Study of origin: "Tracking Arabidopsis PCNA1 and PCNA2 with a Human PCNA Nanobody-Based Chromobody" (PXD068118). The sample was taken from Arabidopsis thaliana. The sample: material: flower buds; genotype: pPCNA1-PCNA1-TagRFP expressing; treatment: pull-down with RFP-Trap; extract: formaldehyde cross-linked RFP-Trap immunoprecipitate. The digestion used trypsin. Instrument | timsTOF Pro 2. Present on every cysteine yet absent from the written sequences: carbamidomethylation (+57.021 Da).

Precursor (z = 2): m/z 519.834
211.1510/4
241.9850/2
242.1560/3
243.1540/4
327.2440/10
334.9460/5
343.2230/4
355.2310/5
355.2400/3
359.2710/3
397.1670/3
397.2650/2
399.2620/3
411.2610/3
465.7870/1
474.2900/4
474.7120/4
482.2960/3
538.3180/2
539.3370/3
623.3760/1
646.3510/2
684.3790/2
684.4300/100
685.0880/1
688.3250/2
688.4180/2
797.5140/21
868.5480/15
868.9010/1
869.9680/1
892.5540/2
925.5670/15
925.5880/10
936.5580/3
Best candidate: AVALVLPN[+0.9840]LK
Confidence: 0.35
Alternatives: another sequence or form (confidence 0.65)
Labelled peaks: 355.2310 (b(4)), 399.2620 (y(7)++), 684.4300 (y(6)), 797.5140 (y(7)), 868.5480 (y(8)), 892.5540 (b(9))